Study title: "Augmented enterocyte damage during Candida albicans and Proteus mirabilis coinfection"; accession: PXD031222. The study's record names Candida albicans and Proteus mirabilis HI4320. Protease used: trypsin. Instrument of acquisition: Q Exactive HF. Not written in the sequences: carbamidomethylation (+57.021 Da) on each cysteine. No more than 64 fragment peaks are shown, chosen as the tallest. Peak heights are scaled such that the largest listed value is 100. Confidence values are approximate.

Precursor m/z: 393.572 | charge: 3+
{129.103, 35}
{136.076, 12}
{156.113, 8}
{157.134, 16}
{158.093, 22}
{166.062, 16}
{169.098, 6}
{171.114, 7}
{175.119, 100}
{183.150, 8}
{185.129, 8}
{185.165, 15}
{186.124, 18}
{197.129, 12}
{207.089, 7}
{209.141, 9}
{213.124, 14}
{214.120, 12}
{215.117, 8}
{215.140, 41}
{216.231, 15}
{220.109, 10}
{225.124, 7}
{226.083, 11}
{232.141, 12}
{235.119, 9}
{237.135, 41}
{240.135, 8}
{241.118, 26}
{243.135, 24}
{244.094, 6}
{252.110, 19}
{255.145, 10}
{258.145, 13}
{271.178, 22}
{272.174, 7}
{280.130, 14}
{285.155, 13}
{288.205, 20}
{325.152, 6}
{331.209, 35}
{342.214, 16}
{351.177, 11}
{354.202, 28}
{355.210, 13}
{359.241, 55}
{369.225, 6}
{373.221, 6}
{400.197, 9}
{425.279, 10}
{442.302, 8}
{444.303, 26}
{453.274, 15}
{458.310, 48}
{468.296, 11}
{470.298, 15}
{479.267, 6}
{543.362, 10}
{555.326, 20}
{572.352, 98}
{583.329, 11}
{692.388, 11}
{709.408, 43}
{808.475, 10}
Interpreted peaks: 175.119 [y1 +R] | 288.205 [y2 +L] | 359.241 [y3 +A] | 458.310 [y4 +V] | 572.352 [y5 +N] | 709.408 [y6 +H] | 355.210 [y6 2+] | 808.475 [y7 +V] | 258.145 [b2 +KE] | 470.298 [b4 +LV] | 158.093 [y1-NH3] | 271.178 [y2-NH3] | 342.214 [y3-NH3] | 555.326 [y5-NH3] | 692.388 [y6-NH3] | 240.135 [b2-H2O] | 241.118 [b2-NH3] | 354.202 [b3-NH3] | 453.274 [b4-NH3] | 442.302 [a4] | 157.134 [int. AL-CO] | 171.114 [int. VA] | 185.129 [int. AL] | 186.124 [int. NV-CO] | 209.141 [int. VH-CO] | 214.120 [int. NV] | 215.140 [int. EL-CO] | 225.124 [int. EL-H2O] | 237.135 [int. VH] | 243.135 [int. EL] | 252.110 [int. HN] | 285.155 [int. NVA] | 351.177 [int. VHN]
Putative peptide: KELVHNVALR 99%
Modifications: none | Elemental formula: C52H91N17O14 | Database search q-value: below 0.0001 | Species: Proteus mirabilis | Residues whose order the peaks leave open: K1-E2